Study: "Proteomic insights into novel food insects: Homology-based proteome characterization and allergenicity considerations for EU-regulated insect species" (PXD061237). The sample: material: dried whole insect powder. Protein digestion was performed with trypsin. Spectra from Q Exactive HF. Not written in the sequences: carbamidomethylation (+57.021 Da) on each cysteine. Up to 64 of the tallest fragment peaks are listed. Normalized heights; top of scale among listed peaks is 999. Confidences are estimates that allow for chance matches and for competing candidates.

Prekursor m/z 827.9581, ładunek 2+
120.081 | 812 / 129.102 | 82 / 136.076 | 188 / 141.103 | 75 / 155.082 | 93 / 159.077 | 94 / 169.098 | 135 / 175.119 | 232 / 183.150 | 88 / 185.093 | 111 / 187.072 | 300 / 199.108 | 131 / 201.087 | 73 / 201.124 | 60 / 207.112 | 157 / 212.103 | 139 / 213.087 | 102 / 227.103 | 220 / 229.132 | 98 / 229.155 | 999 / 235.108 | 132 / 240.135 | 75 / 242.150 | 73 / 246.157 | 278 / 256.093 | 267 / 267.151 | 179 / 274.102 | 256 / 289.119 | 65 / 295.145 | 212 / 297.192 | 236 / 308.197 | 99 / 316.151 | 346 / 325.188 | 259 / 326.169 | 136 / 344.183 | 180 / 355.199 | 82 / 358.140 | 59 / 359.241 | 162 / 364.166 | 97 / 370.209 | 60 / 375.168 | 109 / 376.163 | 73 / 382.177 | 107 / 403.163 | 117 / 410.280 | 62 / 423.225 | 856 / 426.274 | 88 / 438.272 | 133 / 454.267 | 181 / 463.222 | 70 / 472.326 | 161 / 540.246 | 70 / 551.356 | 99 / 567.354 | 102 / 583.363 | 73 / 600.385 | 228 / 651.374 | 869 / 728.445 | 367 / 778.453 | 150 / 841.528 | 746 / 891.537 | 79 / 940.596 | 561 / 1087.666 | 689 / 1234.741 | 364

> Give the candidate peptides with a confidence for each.
GESFFFVLQQLLAR 99%

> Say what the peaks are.
120.08: imm. F
159.08: a2
175.12: y1
187.07: b2
207.11: int. SF-28
229.13: y2-17
235.11: int. SF
242.15: int. LQ
246.16: y2
256.09: b3-18
267.15: int. FF-28
274.10: b3
295.15: int. FF
359.24: y3
364.17: int. SFF-18
370.21: int. LQQ
382.18: int. SFF
403.16: b4-18
426.27: int. QLLA
472.33: y4
583.36: y5-17
600.39: y5
728.45: y6
841.53: y7
940.60: y8
1087.67: y9
1234.74: y10

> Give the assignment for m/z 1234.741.
That peak, m/z 1234.741, is y10: the last 10 residues (FFVLQQLLAR), charge 1+.

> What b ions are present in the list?
b2 and b3.

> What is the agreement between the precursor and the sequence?
Calc. m/z 827.9512, error +8.3 ppm.

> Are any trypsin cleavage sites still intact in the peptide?
It has none.